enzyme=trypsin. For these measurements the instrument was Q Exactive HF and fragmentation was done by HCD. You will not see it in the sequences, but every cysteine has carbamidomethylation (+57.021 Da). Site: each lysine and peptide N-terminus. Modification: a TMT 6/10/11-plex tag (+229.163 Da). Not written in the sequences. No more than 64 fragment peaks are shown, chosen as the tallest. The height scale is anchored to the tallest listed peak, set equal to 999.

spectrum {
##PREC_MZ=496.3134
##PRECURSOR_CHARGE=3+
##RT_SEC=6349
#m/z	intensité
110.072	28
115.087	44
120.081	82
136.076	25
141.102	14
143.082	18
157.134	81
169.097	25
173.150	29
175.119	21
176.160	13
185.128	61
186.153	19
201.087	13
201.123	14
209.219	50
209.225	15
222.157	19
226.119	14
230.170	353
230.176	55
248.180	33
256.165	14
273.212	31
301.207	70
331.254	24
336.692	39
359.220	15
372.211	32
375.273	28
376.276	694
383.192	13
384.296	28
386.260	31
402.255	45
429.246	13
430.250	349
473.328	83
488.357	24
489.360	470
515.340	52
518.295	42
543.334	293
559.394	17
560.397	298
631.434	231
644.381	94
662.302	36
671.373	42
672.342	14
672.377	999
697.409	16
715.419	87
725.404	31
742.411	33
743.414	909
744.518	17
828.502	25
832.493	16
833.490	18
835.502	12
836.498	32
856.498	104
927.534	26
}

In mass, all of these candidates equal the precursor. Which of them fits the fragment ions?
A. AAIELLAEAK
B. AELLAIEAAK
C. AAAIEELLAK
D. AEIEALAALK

AEIEALAALK, choice D.

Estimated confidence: 0.99
Annotated peaks: internal AA-CO (115.087) | internal AA (143.082) | internal AL-CO (157.134) | internal AL (185.128) | internal EA (201.087) | intact tag (230.170) | internal ALA (256.165) | a1 (273.212) | b1 (301.207) | y1 (376.276) | a2 (402.255) | b2 (430.250) | y2 (489.360) | a3 (515.340) | b3 (543.334) | y3 (560.397) | y4 (631.434) | a4 (644.381) | b4 (672.377) | a5 (715.419) | b5-H2O (725.404) | b5 (743.414) | y5 (744.518) | a6 (828.502) | b6 (856.498) | b7 (927.534)